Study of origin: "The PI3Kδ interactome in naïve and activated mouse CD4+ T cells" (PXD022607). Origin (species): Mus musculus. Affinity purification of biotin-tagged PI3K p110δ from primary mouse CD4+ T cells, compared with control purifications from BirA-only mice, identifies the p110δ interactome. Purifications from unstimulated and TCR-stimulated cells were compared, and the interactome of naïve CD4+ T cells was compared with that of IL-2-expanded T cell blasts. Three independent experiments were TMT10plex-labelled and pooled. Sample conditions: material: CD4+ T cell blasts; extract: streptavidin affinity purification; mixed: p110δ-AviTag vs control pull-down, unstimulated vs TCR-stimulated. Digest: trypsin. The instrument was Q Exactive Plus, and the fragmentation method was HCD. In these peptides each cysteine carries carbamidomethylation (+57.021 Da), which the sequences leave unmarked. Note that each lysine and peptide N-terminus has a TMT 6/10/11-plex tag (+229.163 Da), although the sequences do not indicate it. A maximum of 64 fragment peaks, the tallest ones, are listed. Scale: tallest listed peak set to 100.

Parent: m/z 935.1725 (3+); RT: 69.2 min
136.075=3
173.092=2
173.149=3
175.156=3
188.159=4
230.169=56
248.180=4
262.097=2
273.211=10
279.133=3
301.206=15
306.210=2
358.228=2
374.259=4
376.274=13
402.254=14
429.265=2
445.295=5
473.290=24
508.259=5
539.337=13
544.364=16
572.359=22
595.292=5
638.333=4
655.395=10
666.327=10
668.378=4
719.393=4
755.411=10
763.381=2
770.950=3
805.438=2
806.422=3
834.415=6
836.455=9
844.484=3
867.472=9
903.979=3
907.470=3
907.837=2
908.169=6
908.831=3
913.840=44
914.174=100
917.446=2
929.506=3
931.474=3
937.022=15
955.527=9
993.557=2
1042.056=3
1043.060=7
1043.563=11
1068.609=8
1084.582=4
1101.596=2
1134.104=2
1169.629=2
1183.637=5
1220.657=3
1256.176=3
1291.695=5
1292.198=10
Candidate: ATAVM[Oxidation]PDGQFKDISLSEYK (prob. 0.99)
Mods: oxidation on M5 | Monoisotopic mass: 2802.5082 Da | Precursor error: -4.5 ppm | Matched intensity: 77% | Bonds covered: 15 of 18 | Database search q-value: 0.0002 | Source protein: Peroxiredoxin-1 (Prdx1, P35700) | Location: 17-35 | Protein's organism: Mus musculus | Order taken from the database: P6-D7, G8-Q9, S14-L15
Peak assignments: 136.075 [Y immonium] | 230.169 [whole tag] | 273.211 [a1] | 301.206 [b1] | 374.259 [a2] | 376.274 [y1] | 402.254 [b2] | 445.295 [a3] | 473.290 [b3] | 539.337 [y2] | 544.364 [a4] | 572.359 [b4] | 655.395 [b5-CH4SO] | 668.378 [y3] | 719.393 [b5] | 755.411 [y4] | 770.950 [y9++] | 844.484 [y10++] | 867.472 [b7-CH4SO] | 913.840 [parent-CH4SO+++] | 914.174 [parent-CH4SO+++ isotope] | 929.506 [parent-NH3+++] | 931.474 [b7] | 937.022 [y12++] | 955.527 [y6] | 1043.060 [y14++] | 1043.563 [y14++ isotope] | 1068.609 [y7] | 1183.637 [y8]